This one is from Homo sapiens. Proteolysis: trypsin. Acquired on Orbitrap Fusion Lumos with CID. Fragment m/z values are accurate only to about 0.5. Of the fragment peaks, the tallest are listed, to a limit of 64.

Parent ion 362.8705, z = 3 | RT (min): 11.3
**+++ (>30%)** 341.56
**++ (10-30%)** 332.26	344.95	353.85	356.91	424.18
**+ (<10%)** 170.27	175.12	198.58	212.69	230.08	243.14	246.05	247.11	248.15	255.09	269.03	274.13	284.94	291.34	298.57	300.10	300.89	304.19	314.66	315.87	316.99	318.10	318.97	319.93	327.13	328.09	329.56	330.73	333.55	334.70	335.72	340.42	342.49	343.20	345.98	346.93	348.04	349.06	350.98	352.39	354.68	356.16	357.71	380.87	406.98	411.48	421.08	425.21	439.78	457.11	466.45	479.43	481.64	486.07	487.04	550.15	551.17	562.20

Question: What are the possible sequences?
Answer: [TMT6plex]-GHLEM[Oxidation]VR
P(correct): 98%

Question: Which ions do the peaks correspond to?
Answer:
m/z 424.18: b(2)
m/z 356.91: precursor-H2O+++
m/z 332.26: y(5)++
m/z 421.08: y(3)
m/z 550.15: y(4)
m/z 175.12: y(1)
m/z 425.21: b(2) iso1
m/z 551.17: y(4) iso1

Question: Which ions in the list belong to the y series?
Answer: y1, y3, y4 and y5.

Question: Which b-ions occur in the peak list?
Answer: b2.

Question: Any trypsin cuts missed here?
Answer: It has none.

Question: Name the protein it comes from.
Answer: Ankyrin repeat domain-containing protein 17 (ANKRD17, O75179), residues 412 to 418.